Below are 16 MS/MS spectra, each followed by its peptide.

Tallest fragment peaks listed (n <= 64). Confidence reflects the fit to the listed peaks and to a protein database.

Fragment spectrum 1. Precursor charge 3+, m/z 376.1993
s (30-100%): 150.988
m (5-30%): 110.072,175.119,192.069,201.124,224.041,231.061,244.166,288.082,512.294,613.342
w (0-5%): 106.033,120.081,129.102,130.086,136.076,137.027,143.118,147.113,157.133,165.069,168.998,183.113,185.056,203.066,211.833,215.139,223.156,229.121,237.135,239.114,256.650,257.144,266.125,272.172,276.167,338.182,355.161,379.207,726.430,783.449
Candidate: LDDGITHVTR, 0.99
PTMs: none; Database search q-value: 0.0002; Taxon: Bacillus subtilis
Fragment ions: y1+ = 175.12, y2+ = 276.17, y4+ = 512.29, y4++ = 256.65, y5+ = 613.34, y6+ = 726.43, y7+ = 783.45, b2+ = 229.12, a2+ = 201.12, internal-DDG = 288.08, internal-THV = 338.18, imm(H) = 110.07

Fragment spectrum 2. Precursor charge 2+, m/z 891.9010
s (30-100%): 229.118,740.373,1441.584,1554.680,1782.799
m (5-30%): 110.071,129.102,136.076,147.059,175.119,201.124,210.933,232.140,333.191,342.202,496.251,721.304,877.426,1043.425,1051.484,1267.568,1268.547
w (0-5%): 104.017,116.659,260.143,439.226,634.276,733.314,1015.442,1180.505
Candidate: VEIC[+71.0371]SEC[+71.0371]HPFYTGR, 0.90
Taxon: Bacillus subtilis
Fragment ions: y1+ = 175.12, y2+ = 232.14, y3+ = 333.19, y4+ = 496.25, y6+ = 740.37, y7+ = 877.43, y7++ = 439.23, y8+ = 1051.48, y9+ = 1180.51, y10+ = 1267.57, y10++ = 634.28, y11+ = 1441.58, y11++ = 721.30, y12+ = 1554.68, b2+ = 229.12, b3+ = 342.20, b8+ = 1043.43, a2+ = 201.12, precursor+ = 1782.80, imm(H) = 110.07, imm(Y) = 136.08

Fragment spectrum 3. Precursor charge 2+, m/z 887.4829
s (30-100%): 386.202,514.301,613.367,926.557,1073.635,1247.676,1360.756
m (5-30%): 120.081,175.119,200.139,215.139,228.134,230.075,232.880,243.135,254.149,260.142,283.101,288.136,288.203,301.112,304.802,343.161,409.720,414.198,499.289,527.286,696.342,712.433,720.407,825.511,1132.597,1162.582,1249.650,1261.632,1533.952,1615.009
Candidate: ADGGIIC[+71.0371]FTLVVPEIR, 0.90
Taxon: Bacillus subtilis
Fragment ions: y1+ = 175.12, y2+ = 288.20, y4+ = 514.30, y5+ = 613.37, y6+ = 712.43, y7+ = 825.51, y8+ = 926.56, y9+ = 1073.64, y10+ = 1247.68, y11+ = 1360.76, b4+ = 301.11, b5+ = 414.20, b6+ = 527.29, b4-H2O+ = 283.10, a5+ = 386.20, a6+ = 499.29, internal-TL = 215.14, internal-GGI = 228.13, internal-DGG = 230.08, internal-EI = 243.14, internal-IC[+71.0371]-CO = 260.14, internal-IC[+71.0371] = 288.14, internal-DGGI = 343.16, imm(F) = 120.08

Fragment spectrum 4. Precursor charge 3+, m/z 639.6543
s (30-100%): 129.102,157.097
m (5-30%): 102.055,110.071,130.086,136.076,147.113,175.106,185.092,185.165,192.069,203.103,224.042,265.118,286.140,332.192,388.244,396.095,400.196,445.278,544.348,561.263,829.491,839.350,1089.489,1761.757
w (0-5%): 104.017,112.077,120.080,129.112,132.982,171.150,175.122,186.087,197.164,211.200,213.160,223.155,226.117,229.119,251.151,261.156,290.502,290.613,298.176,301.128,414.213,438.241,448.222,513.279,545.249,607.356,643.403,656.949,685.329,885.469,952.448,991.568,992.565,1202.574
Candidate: TTIVYHIHIYDEQER, 0.99
PTMs: none; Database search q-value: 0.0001; Taxon: Bacillus subtilis
Fragment ions: y1+ = 175.12, y4+ = 561.26, y6+ = 839.35, y7+ = 952.45, y8+ = 1089.49, y8++ = 545.25, y9+ = 1202.57, b2+ = 203.10, y3-H2O+ = 414.21, b2-H2O+ = 185.09, b3-H2O+ = 298.18, a2+ = 175.11, internal-VYH = 400.20, internal-IVYH = 513.28, imm(E) = 102.06, imm(H) = 110.07, imm(R) = 129.11, imm(Y) = 136.08

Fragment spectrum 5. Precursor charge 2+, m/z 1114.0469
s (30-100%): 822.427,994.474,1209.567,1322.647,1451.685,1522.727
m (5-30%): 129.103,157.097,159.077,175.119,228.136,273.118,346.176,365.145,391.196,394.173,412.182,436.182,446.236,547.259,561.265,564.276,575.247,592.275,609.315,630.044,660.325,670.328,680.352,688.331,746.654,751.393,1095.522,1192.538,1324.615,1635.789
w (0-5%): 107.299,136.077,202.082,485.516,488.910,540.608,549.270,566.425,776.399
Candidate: GVASNYLAELNTGDAAAC[+71.0371]FIR, 0.90
Taxon: Bacillus subtilis
Fragment ions: y1+ = 175.12, y4+ = 609.32, y5+ = 680.35, y6+ = 751.39, y7+ = 822.43, y9+ = 994.47, y10+ = 1095.52, y11+ = 1209.57, y12+ = 1322.65, y13+ = 1451.69, y14+ = 1522.73, y15+ = 1635.79, b2+ = 157.10, b3+ = 228.14, b6+ = 592.28, b8+ = 776.40, y11-NH3+ = 1192.54, b5-NH3+ = 412.18, b6-NH3+ = 575.25, b7-NH3+ = 688.33, a2+ = 129.10, a6+ = 564.28, internal-AS = 159.08, internal-SN = 202.08, internal-ASN = 273.12, internal-SNY = 365.15, internal-NYL = 391.20, internal-ASNY = 436.18, imm(Y) = 136.08

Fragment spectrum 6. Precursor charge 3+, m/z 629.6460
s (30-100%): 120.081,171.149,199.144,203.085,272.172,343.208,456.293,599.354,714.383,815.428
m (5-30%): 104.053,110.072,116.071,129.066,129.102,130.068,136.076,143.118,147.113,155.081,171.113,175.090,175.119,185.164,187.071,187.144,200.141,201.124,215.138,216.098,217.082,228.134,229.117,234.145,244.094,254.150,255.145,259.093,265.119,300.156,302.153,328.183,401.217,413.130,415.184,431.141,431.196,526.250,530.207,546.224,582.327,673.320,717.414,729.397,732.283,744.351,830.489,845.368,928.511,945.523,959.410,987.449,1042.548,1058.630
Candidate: MAVEDAELNITDEIAPR, 0.99
PTMs: none; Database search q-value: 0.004; Taxon: Bacillus subtilis
Fragment ions: y1+ = 175.12, y2+ = 272.17, y3+ = 343.21, y4+ = 456.29, b2+ = 203.09, b3+ = 302.15, b4+ = 431.20, b5+ = 546.22, y2-NH3+ = 255.15, a2+ = 175.09, internal-AVE = 300.16, internal-AVED = 415.18, imm(M) = 104.05

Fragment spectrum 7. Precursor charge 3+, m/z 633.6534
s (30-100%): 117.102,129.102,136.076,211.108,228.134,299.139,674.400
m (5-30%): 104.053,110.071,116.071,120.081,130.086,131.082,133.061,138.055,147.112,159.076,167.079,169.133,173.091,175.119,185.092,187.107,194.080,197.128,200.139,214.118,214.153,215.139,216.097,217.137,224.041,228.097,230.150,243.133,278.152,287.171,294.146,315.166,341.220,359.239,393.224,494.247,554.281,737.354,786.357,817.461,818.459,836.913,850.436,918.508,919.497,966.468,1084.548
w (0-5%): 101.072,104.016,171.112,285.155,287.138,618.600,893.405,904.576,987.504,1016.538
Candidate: VQLMGGVALHDGNIAEM[+15.9949]K, 0.85
PTMs: oxidation on M17; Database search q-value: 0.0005; Taxon: Bacillus subtilis
Fragment ions: y1+ = 147.11, y2+ = 294.15, y8+ = 893.41, b2+ = 228.13, b3+ = 341.22, y1-H2O+ = 129.10, y1-NH3+ = 130.09, y2-CH4SO+ = 230.15, y9-CH4SO+ = 966.47, b2-NH3+ = 211.11, a2+ = 200.14, internal-GGV = 214.12, internal-GNI = 285.16, imm(Q) = 101.07, imm(M) = 104.05, imm(H) = 110.07

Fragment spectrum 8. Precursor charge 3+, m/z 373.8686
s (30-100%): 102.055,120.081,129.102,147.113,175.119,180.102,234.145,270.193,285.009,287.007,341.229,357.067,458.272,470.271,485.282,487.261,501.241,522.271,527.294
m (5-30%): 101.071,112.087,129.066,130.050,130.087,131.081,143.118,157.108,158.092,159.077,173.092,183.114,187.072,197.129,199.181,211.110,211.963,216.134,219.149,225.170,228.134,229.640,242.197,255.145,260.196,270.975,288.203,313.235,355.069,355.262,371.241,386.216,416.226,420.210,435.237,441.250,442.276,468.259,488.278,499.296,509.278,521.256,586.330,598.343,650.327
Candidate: RIAEGASM[+15.9949]LR, 0.99
PTMs: oxidation on M8; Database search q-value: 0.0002; Taxon: Bacillus subtilis
Fragment ions: y1+ = 175.12, y2+ = 288.20, y3+ = 435.24, y4+ = 522.27, y6+ = 650.33, b2+ = 270.19, b3+ = 341.23, b4+ = 470.27, b5+ = 527.29, y1-H2O+ = 157.11, y1-NH3+ = 158.09, y3-CH4SO+ = 371.24, y4-CH4SO+ = 458.27, y6-CH4SO+ = 586.33, b5-H2O+ = 509.28, b5-H2O++ = 255.15, a2+ = 242.20, a3+ = 313.24, a4+ = 442.28, a5+ = 499.30, imm(E) = 102.06, imm(R-NH3) = 112.09

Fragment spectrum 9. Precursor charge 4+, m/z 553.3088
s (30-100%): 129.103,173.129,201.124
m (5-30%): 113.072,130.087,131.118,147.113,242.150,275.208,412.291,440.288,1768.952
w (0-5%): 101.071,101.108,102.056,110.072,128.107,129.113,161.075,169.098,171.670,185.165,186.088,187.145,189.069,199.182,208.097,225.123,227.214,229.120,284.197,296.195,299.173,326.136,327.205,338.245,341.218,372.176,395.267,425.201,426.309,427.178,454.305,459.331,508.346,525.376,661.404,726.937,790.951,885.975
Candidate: SLLQGMEMVHRQLVEALKK, 0.90
PTMs: none; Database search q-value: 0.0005; Taxon: Bacillus subtilis
Fragment ions: y1+ = 147.11, y2+ = 275.21, y4+ = 459.33, y13++ = 790.95, y15+ = 1768.95, b2+ = 201.12, y1-H2O+ = 129.10, y1-NH3+ = 130.09, b3-H2O+ = 296.20, a2+ = 173.13, internal-GM-CO = 161.08, internal-QG = 186.09, internal-GM = 189.07, internal-VE = 229.12, internal-LQ = 242.15, internal-LQG = 299.17, internal-QLV = 341.22, imm(Q) = 101.07, imm(K) = 101.11, imm(E) = 102.06, imm(H) = 110.07, imm(R) = 129.11

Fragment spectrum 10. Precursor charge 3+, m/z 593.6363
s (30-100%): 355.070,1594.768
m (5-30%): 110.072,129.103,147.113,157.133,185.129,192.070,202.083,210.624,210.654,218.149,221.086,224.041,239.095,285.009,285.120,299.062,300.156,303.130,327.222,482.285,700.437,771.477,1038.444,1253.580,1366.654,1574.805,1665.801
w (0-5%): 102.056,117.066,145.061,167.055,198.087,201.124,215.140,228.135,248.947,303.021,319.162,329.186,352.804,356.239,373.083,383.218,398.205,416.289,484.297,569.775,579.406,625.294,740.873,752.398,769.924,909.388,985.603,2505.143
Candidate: LADILDGRGDGTYIGDK, 0.99
PTMs: none; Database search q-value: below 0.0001; Taxon: Bacillus subtilis
Fragment ions: y1+ = 147.11, y3+ = 319.16, y11++ = 569.78, y12+ = 1253.58, y13+ = 1366.65, y15+ = 1594.77, y16+ = 1665.80, b2+ = 185.13, b3+ = 300.16, y1-H2O+ = 129.10, a2+ = 157.13

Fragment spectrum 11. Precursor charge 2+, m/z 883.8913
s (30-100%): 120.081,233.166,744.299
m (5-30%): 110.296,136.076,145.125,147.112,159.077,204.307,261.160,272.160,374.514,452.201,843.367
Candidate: FLADAENYVYEC[+71.0371]MK, 0.90
Taxon: Bacillus subtilis
Fragment ions: y1+ = 147.11, y3+ = 452.20, y5+ = 744.30, y6+ = 843.37, b2+ = 261.16, a2+ = 233.17, imm(F) = 120.08, imm(Y) = 136.08

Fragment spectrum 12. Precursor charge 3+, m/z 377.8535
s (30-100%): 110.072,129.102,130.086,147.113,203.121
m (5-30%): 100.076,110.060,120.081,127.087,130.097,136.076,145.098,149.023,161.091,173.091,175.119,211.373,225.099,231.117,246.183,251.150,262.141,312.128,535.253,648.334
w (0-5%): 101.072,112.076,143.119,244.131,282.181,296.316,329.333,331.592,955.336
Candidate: ATSSHIC[+71.0371]VDK, 0.90
Taxon: Bacillus subtilis
Fragment ions: y1+ = 147.11, y2+ = 262.14, y4+ = 535.25, y5+ = 648.33, b2+ = 173.09, y1-H2O+ = 129.10, y1-NH3+ = 130.09, y2-H2O+ = 244.13, a2+ = 145.10, internal-SH = 225.10, internal-HI = 251.15, internal-SSH = 312.13, imm(H) = 110.07

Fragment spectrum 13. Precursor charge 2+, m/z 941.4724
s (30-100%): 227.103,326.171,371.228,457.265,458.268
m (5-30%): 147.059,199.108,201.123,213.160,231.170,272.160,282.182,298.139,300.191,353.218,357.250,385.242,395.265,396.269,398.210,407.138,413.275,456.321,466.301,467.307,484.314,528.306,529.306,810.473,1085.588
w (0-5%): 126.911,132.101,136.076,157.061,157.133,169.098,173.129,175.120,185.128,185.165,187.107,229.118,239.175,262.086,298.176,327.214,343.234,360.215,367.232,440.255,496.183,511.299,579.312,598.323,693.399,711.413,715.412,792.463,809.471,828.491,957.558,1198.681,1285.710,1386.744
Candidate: C[+71.0371]SYATSIEQLQEALVR, 0.90
Taxon: Bacillus subtilis
Fragment ions: y1+ = 175.12, y6+ = 715.41, y7+ = 828.49, y9+ = 1085.59, y10+ = 1198.68, y11+ = 1285.71, y12+ = 1386.74, b2+ = 262.09, b4+ = 496.18, y7-H2O+ = 810.47, b3-H2O+ = 407.14, a1+ = 147.06, imm(Y) = 136.08

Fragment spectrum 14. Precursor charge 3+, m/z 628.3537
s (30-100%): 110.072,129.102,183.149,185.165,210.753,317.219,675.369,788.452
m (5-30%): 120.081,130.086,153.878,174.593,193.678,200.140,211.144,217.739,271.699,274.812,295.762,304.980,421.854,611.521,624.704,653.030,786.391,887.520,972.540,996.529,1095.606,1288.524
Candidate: AKEENLTPIVIGSDVAVK, 0.90
PTMs: none; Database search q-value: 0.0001
Fragment ions: y3+ = 317.22, y7+ = 675.37, y8+ = 788.45, y9+ = 887.52, b2+ = 200.14, b9+ = 996.53, b10+ = 1095.61, y1-H2O+ = 129.10, y1-NH3+ = 130.09

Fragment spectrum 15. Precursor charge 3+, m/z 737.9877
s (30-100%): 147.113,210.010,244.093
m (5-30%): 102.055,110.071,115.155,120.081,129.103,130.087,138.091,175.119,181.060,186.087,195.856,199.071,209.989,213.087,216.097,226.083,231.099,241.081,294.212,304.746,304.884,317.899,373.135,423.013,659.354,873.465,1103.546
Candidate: NEESSENGFDMVDVHVFEK, 0.90
PTMs: none; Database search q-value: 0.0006; Taxon: Bacillus subtilis
Fragment ions: y1+ = 147.11, y5+ = 659.35, b2+ = 244.09, b3+ = 373.14, y1-H2O+ = 129.10, y1-NH3+ = 130.09, b2-H2O+ = 226.08, a2+ = 216.10, imm(E) = 102.06, imm(H) = 110.07, imm(F) = 120.08

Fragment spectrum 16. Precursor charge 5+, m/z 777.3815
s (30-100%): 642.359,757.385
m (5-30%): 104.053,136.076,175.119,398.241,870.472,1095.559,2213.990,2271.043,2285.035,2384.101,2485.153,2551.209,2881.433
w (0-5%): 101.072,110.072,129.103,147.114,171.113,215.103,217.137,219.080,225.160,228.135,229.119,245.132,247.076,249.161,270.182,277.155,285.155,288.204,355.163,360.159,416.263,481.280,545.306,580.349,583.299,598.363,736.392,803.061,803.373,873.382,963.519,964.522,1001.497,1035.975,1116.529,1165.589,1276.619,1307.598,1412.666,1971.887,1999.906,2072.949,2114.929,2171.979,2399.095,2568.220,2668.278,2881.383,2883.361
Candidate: LGVQTVAVDSYEHAPAMQVAHNSYVVDMLDPEQIR, 0.90
PTMs: none; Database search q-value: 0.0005; Taxon: Bacillus subtilis
Fragment ions: y1+ = 175.12, y2+ = 288.20, y3+ = 416.26, y4+ = 545.31, y5+ = 642.36, y6+ = 757.39, y7+ = 870.47, y9+ = 1116.53, b2+ = 171.11, b3+ = 270.18, b4+ = 398.24, b6+ = 598.36, b25+ = 2668.28, b5-H2O+ = 481.28, b6-H2O+ = 580.35, b24-H2O+ = 2551.21, internal-VD = 215.10, internal-ML-CO = 217.14, internal-DM-CO = 219.08, internal-VQ = 228.14, internal-LD = 229.12, internal-ML = 245.13, internal-DM = 247.08, internal-GVQ = 285.16, internal-PEQ = 355.16, internal-DML = 360.16, imm(Q) = 101.07, imm(M) = 104.05, imm(H) = 110.07, imm(Y) = 136.08

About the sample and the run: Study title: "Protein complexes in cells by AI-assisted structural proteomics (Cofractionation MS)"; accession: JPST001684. The sample was obtained from Bacillus subtilis subsp. subtilis str. 168. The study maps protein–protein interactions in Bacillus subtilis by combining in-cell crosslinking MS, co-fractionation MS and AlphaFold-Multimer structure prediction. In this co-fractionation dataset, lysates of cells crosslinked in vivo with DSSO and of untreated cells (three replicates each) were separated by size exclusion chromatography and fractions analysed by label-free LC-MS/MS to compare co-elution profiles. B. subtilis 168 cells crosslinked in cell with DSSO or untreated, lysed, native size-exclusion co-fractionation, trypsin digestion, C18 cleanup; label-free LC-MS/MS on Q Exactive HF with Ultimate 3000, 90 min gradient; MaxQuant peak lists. Protease: trypsin.